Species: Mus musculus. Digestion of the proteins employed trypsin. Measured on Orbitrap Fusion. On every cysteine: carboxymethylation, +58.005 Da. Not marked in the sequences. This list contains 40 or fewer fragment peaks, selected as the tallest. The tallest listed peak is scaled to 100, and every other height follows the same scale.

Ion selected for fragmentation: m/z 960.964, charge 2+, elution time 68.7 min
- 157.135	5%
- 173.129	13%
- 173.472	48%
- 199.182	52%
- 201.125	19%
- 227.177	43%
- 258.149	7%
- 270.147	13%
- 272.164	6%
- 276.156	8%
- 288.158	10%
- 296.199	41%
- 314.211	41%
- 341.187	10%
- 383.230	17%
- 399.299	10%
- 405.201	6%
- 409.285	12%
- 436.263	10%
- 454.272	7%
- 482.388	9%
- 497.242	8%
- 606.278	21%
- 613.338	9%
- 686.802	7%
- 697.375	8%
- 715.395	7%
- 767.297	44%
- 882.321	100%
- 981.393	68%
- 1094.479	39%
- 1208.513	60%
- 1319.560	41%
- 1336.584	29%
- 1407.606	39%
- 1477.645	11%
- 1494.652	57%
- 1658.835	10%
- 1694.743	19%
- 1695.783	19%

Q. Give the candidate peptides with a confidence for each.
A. LISLSAQNLVDCSNEEK (prob. 0.99)

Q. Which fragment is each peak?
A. y2 +EK (276.156), y3 +E (405.201), y5 +SN (606.278), y6 +C (767.297), y7 +D (882.321), y8 +V (981.393), y9 +L (1094.479), y10 +N (1208.513), y11 +Q (1336.584), y12 +A (1407.606), y13 +S (1494.652), y15 +SL (1694.743), b2 +LI (227.177), b3 +S (314.211), y2-H2O (258.149), y11-NH3 (1319.560), y13-NH3 (1477.645), b3-H2O (296.199), b4-H2O (409.285), a2 (199.182), internal-IS-CO (173.129), internal-IS (201.125), internal-SLS-H2O (270.147), internal-LSA (272.164), internal-SLS (288.158)

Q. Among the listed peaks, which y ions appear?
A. y2, y3, y5, y6, y7, y8, y9, y10, y11, y12, y13 and y15.

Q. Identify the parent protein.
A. Cathepsin S (Ctss, O70370), residues 167 to 183.